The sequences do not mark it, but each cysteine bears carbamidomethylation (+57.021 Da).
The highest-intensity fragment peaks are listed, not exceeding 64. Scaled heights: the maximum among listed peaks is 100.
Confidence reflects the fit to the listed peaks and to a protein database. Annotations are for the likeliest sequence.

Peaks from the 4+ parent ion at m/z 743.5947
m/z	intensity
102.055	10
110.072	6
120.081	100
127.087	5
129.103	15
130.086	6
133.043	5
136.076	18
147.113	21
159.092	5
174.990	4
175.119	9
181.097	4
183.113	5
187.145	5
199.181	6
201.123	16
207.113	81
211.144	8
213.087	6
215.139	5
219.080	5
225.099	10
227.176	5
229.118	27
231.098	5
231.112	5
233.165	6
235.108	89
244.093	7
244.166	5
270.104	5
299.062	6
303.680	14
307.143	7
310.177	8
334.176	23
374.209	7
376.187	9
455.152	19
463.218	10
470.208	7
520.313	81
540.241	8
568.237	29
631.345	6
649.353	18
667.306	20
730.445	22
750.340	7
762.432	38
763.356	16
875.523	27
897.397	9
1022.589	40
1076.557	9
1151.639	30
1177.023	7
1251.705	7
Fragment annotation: 147.113 (y1 +K) | 307.143 (y2 +C) | 470.208 (y3 +Y) | 763.356 (y6 +GHV) | 1076.557 (y9 +SLL) | 225.099 (b2 +SH) | 455.152 (b4 +DD) | 568.237 (b5 +I) | 667.306 (b6 +V) | 897.397 (b8 +TE) | 129.103 (y1-H2O) | 130.086 (y1-NH3) | 750.340 (b7-H2O) | 540.241 (a5) | 102.055 (immonium E) | 110.072 (immonium H) | 120.081 (immonium F) | 133.043 (immonium C(cam)) | 136.076 (immonium Y)
Plausible peptides:
* SHDDIVTEFGDSACFTLSLLGHVYCK (highly likely, 90%)
Precursor error: -1.0 ppm | Share of listed intensity explained: 32% | Bonds covered: 10 of 25 | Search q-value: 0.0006 | Protein: Cell division cycle protein 27 homolog (CDC27, P30260) | Protein positions: 102-127 | Protein's organism: Homo sapiens | Observed mass: 2970.350 Da | Residues the ladder does not order: S1-H2, T7-E8, F9-L17, S18-L20, G21-V23

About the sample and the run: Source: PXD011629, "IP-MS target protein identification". Sample details: material: SDS-PAGE gel band of immunoprecipitate; treatment: immunoprecipitation with monoclonal antibody; extract: antibody pull-down, in-gel digest. Enzymatic digestion was performed using trypsin. Tandem mass spectra were obtained by HCD.